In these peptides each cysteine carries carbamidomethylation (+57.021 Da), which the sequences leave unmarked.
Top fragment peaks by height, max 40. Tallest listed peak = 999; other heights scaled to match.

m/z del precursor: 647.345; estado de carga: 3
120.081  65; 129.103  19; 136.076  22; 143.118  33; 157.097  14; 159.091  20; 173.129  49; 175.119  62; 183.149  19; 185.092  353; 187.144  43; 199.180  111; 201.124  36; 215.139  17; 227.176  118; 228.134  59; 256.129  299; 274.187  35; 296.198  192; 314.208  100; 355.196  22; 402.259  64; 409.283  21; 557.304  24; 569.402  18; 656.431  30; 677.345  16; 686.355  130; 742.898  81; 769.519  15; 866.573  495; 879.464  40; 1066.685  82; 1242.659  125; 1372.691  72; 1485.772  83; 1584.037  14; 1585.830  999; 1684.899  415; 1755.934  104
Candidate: (+42.01)-AAAVTIEELQNQLDARR (prob. 0.99)
Matched intensity: 71%
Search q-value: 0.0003
Protein's organism: Trypanosoma brucei
Neutral mass: 1939.013 Da
Explained peaks: y13 1585.830 | y14 1684.899 | b2 185.092 | b3 256.129 | VTI-H2O internal 296.198 | y11^2+ 686.355 | y10 1242.659 | y15 1755.934 | VTI internal 314.208 | y12^2+ 742.898 | y3 402.259 | y1 175.119 | a3 228.134 | VT-CO internal 173.129 | TI-CO internal 187.144 | VT internal 201.124 | y9^2+ 557.304 | b4 355.196 | TI internal 215.139 | y11-H2O^2+ 677.345 | a2 157.097

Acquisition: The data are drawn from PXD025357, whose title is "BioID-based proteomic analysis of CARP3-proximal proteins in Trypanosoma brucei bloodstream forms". The biological source of the sample is Trypanosoma brucei. BioID streptavidin enrichment; short SDS-PAGE single band, reduction, alkylation, in-gel trypsin digest; nanoLC C18 108 min gradient on Q Exactive, positive mode, top-12 data-dependent HCD. Sample conditions: material: cells; time: bloodstream form. Protein cleavage by trypsin. Instrument used: Q Exactive. The peak lists were processed by MaxQuant, which moves fragments of known charge to their 1+ m/z.